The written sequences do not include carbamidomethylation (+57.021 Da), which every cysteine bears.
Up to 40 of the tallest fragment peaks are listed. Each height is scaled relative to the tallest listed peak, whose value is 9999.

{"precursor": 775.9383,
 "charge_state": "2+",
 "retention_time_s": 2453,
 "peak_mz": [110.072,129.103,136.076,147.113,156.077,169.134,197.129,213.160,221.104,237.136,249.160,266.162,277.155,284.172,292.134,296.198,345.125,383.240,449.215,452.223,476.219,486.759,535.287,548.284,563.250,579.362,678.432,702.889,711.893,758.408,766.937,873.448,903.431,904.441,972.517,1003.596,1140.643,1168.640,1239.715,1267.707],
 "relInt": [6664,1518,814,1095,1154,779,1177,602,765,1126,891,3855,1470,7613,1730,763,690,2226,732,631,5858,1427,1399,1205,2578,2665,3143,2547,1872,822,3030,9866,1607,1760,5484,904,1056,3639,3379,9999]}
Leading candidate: RYEVPIDVPVVHK (very high)
Modifications: none
Calculated mass: 1549.8617 Da
Error: +0.2 ppm
Intensity explained: 78%
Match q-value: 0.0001
Organism: Danio rerio
Observed mass: 1549.862 Da
Residues whose order the peaks leave open: R1-E3, P5-D7
Annotated peaks: 110.07 [Imm-H]; 129.10 [y1-H2O]; 136.08 [Imm-Y]; 147.11 [y1]; 169.13 [int(VP-CO)]; 197.13 [int(VP)]; 237.14 [int(VH)]; 266.16 [y2-H2O]; 284.17 [y2]; 296.20 [int(VPV)]; 383.24 [y3]; 449.22 [b3]; 486.76 [b8^2+]; 535.29 [b9^2+]; 548.28 [b4]; 579.36 [y5]; 678.43 [y6]; 702.89 [b12^2+]; 766.94 [prec-H2O^2+]; 873.45 [b7]; 972.52 [b8]; 1003.60 [y9]; 1140.64 [a10]; 1168.64 [b10]; 1239.72 [a11]; 1267.71 [b11]

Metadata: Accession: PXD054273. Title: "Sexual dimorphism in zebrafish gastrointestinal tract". The biological source of the sample is Danio rerio. The protease used was trypsin. Acquisition details: instrument Q Exactive HF, fragmentation HCD.